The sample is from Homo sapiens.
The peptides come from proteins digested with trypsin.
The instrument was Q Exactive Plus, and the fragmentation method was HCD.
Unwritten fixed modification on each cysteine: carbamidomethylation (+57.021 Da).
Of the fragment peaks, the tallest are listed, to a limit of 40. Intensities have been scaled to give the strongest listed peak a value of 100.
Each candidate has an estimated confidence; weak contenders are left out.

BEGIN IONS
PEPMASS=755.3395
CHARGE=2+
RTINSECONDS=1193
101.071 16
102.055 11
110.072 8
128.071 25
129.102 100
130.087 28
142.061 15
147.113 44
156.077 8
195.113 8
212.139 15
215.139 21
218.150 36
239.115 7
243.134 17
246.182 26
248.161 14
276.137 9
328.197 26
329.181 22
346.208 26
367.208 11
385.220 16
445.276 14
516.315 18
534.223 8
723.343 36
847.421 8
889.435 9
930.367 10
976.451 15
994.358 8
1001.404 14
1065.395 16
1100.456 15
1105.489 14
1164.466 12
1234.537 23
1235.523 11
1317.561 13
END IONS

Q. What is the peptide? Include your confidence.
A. KM(+15.99)EESDEEAVQAK
Probability: 99%

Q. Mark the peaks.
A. imm(Q) at 101.071; imm(E) at 102.055; y1-18 at 129.102; y1-17 at 130.087; y1 at 147.113; b2-64 at 212.139; y2 at 218.150; b2 at 276.137; y3-18 at 328.197; y3-17 at 329.181; y3 at 346.208; y4 at 445.276; y5 at 516.315; b4 at 534.223; precursor-64^2 at 723.343; y8 at 889.435; b8-64 at 930.367; y9 at 976.451; b8 at 994.358; b9-64 at 1001.404; b9 at 1065.395; y10 at 1105.489; b10 at 1164.466; y11 at 1234.537

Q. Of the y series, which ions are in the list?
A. y1, y2, y3, y4, y5, y8, y9, y10 and y11.